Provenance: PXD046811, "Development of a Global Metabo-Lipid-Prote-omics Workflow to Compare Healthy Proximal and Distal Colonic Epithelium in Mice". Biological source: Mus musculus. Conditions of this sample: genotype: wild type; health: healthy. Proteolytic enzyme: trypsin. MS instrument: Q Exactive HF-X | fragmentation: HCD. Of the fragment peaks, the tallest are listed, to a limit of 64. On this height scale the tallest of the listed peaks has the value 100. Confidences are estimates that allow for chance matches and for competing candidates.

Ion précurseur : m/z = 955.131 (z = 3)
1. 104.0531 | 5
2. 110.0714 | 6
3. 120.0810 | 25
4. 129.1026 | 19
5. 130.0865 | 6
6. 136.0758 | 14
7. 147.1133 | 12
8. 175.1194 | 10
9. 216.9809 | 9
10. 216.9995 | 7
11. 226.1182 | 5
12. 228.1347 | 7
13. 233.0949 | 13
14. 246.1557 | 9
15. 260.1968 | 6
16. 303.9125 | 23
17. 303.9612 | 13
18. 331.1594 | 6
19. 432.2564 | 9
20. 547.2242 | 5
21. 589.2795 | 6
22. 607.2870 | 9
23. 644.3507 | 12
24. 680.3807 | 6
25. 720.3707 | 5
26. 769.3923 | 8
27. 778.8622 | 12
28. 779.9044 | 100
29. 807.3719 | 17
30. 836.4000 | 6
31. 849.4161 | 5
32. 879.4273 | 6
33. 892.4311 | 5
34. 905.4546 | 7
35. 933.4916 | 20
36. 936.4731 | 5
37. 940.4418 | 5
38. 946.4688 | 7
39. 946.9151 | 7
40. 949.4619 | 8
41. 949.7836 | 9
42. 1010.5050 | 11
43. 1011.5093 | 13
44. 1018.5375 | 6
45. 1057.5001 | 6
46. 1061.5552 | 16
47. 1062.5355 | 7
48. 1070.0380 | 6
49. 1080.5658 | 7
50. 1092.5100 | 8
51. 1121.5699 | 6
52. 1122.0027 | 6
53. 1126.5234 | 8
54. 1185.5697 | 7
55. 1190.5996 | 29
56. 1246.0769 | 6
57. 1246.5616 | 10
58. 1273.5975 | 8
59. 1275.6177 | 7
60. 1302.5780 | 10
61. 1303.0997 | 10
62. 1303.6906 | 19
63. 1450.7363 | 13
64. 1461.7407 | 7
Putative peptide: VKEHQETLDMDNPRDFIDC[Carbamidomethyl]FLIK
ID confidence: 0.90
Modified residues: carbamidomethylation on C19
Theoretical neutral mass: 2862.3681 Da
Share of listed intensity explained: 22%
From protein: Cytochrome P450 2C55 (Cyp2c55, Q9D816)
Protein positions: 248-270
Taxon: Mus musculus
Precursor neutral mass: 2862.371 Da
Residues the ladder does not order: V1-E3, Q5-D9, M10-D11, N12-D18, C19-F20
Annotated peaks:
y1 147.1133
y2 260.1968
y5 680.3807
y12²⁺ 769.3923
y14²⁺ 892.4311
y19²⁺ 1185.5697
y20³⁺ 836.4000
b18²⁺ 1092.5100
b20²⁺ 1246.0769
b21²⁺ 1302.5780
y1-H2O 129.1026
y1-NH3 130.0865
b9-H2O 1062.5355
parent-NH3³⁺ 949.4619
imm(M) 104.0531
imm(H) 110.0714
imm(F) 120.0810